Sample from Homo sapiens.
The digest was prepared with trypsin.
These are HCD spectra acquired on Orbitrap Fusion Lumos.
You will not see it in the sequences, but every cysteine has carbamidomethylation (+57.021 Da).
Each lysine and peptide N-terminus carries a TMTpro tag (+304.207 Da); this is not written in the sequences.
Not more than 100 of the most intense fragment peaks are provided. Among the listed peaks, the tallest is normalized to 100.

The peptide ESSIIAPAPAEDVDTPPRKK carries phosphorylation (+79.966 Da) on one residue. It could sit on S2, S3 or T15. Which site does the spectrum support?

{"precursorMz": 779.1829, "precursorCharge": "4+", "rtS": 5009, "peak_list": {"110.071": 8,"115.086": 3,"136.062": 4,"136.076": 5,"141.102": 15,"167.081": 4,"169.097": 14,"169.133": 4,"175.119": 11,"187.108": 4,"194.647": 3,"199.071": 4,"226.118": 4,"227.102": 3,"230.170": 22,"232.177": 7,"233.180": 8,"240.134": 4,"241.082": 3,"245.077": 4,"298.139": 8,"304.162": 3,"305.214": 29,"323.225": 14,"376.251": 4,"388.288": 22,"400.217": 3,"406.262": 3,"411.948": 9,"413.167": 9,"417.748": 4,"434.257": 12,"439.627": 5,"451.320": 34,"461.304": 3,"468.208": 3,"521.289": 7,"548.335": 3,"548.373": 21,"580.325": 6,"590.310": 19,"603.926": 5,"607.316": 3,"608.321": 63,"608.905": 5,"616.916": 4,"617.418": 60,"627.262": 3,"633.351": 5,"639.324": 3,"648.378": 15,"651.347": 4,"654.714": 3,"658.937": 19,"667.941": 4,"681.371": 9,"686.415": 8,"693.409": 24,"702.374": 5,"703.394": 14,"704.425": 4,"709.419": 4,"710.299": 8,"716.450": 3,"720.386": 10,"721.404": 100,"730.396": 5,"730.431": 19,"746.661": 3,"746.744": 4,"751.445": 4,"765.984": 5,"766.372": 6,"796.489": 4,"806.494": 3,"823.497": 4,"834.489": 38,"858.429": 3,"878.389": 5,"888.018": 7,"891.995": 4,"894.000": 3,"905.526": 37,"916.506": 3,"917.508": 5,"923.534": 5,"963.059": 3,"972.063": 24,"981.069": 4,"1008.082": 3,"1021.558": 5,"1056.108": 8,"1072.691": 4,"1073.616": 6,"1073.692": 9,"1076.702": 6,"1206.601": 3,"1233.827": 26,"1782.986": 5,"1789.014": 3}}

Modification at T15 explains b3 at 608.321, b4 at 721.404 and b5 at 834.489; modification at S3 does not. Judged by b3 at 608.321, b4 at 721.404 and b5 at 834.489, the fit is to T15 and not to S2. The peptide is ESSIIAPAPAEDVDT[Phospho]PPRKK; the site is T15.

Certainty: 99%
What each peak is: int AP-CO (141.102) | int AP (169.097) | int APA (240.134) | int ED (245.077) | int PAE (298.139) | tag ion (305.214) | a1 (406.262) | y5^3 (411.948) | int PAED (413.167) | b1 (434.257) | y1 (451.320) | b2 (521.289) | a3 (580.325) | b3-H2O (590.310) | b3 (608.321) | y5-NH3^2 (608.905) | y5^2 (617.418) | int PAEDVD (627.262) | y6-H3PO4^2 (658.937) | a4 (693.409) | b4-H2O (703.394) | y7-H3PO4^2 (716.450) | b4 (721.404) | y8-H3PO4^2 (765.984) | a5 (806.494) | y9-H3PO4^2 (823.497) | b5 (834.489) | y10-H3PO4^2 (888.018) | b6 (905.526) | y11-H3PO4^2 (923.534) | y12-H3PO4^2 (972.063) | y14-H3PO4^2 (1056.108) | b8 (1073.616) | y5 (1233.827)